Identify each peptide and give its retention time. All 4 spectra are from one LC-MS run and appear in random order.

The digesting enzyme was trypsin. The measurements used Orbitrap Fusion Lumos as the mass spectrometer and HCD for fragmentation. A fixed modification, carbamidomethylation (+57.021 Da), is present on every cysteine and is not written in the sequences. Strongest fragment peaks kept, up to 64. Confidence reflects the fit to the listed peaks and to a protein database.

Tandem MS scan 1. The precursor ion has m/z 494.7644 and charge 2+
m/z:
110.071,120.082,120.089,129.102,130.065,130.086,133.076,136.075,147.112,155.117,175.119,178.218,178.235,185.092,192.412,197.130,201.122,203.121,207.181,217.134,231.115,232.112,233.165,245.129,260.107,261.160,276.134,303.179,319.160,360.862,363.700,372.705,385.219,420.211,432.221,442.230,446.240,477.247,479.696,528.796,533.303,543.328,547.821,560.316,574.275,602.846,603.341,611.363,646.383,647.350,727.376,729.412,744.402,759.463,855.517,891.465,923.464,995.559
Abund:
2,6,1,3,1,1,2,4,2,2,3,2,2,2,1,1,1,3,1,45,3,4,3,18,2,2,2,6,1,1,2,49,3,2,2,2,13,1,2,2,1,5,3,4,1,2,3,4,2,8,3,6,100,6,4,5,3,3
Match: PFPSKEQR
Match probability: 99%
Alternative assignments: nothing close
Interpreted peaks: 120.082 -> imm(F), 175.119 -> y1+, 185.092 -> int(PS), 217.134 -> a2+, 245.129 -> b2+, 303.179 -> y2+, 363.700 -> y6-H2O++, 372.705 -> y6++, 432.221 -> y3+, 442.230 -> int(PSKE), 446.240 -> y7++, 560.316 -> y4+, 647.350 -> y5+, 727.376 -> y6-NH3+, 744.402 -> y6+, 891.465 -> y7+
Retention time: 60.6 min

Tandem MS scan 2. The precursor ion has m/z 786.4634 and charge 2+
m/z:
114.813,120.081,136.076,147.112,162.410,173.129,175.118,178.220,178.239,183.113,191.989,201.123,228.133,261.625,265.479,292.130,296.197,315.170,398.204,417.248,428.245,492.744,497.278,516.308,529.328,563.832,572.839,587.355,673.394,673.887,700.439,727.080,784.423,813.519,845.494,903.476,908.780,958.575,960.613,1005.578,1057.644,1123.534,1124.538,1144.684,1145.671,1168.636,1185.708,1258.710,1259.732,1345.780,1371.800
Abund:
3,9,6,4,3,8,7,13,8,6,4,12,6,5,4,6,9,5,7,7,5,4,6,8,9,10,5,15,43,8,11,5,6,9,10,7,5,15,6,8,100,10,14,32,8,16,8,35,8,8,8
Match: VTLNSPFLLAVLER
Match probability: 99%
Alternative assignments: nothing close
Interpreted peaks: 120.081 -> imm(F), 173.129 -> a2+, 175.118 -> y1+, 183.113 -> b2-H2O+, 201.123 -> b2+, 228.133 -> int(LN), 296.197 -> b3-H2O+, 417.248 -> y3+, 428.245 -> b4+, 497.278 -> b5-H2O+, 516.308 -> y4+, 529.328 -> y9++, 563.832 -> y10-H2O++, 572.839 -> y10++, 587.355 -> y5+, 700.439 -> y6+, 813.519 -> y7+, 1057.644 -> y9+, 1144.684 -> y10+, 1258.710 -> y11+, 1371.800 -> y12+
Retention time: 96.2 min

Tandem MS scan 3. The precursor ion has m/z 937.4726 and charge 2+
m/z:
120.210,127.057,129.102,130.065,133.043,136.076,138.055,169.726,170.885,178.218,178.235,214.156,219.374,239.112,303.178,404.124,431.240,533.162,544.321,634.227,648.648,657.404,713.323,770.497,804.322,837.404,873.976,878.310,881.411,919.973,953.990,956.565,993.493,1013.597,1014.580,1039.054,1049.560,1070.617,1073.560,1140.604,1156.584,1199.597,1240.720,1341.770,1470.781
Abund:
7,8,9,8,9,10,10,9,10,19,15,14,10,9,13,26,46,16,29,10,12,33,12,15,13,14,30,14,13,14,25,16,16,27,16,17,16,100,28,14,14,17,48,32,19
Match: CDQETGLGGWLLIQQR
Match probability: 99%
Alternative assignments: nothing close
Interpreted peaks: 133.043 -> a1+, 303.178 -> y2+, 404.124 -> b3+, 431.240 -> y3+, 533.162 -> b4+, 544.321 -> y4+, 657.404 -> y5+, 770.497 -> y6+, 804.322 -> b7+, 956.565 -> y7+, 1013.597 -> y8+, 1070.617 -> y9+, 1240.720 -> y11+, 1341.770 -> y12+, 1470.781 -> y13+
Retention time: 84.7 min

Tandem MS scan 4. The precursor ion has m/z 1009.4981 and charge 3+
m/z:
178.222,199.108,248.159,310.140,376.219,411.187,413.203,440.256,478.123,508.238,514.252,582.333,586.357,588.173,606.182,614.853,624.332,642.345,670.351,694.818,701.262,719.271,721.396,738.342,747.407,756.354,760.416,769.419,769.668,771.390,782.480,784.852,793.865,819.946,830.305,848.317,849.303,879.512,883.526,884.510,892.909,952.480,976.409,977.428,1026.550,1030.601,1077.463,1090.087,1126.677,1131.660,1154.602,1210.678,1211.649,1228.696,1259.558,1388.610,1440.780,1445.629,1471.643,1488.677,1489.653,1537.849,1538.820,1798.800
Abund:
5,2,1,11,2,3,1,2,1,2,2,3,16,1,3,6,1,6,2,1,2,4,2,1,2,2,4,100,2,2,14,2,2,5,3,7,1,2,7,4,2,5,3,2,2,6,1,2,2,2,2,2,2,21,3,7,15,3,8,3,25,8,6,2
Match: SN[Deamidated]CDQLEKPSVETPPDPTFTPVPIQTK
Match probability: 95%
Alternative assignments: nothing close
Interpreted peaks: 199.108 -> int(TP), 248.159 -> y2+, 310.140 -> int(PPD), 376.219 -> y3+, 411.187 -> int(TPPD), 413.203 -> int(PSVE), 478.123 -> b4+, 514.252 -> int(PSVET), 586.357 -> y5+, 588.173 -> b5-H2O+, 606.182 -> b5+, 614.853 -> y11++, 701.262 -> b6-H2O+, 719.271 -> b6+, 760.416 -> y14-H2O++, 769.419 -> y14++, 782.480 -> y7+, 784.852 -> b14-H2O++, 793.865 -> b14++, 819.946 -> y15++, 830.305 -> b7-H2O+, 848.317 -> b7+, 883.526 -> y8+, 976.409 -> b8+, 1030.601 -> y9+, 1090.087 -> y20++, 1131.660 -> y10+, 1154.602 -> y21++, 1210.678 -> y11-H2O+, 1211.649 -> y11-NH3+, 1228.696 -> y11+, 1259.558 -> b11+, 1388.610 -> b12+, 1440.780 -> y13+, 1471.643 -> b13-H2O+, 1489.653 -> b13+, 1537.849 -> y14+, 1798.800 -> b16+
Retention time: 69.7 min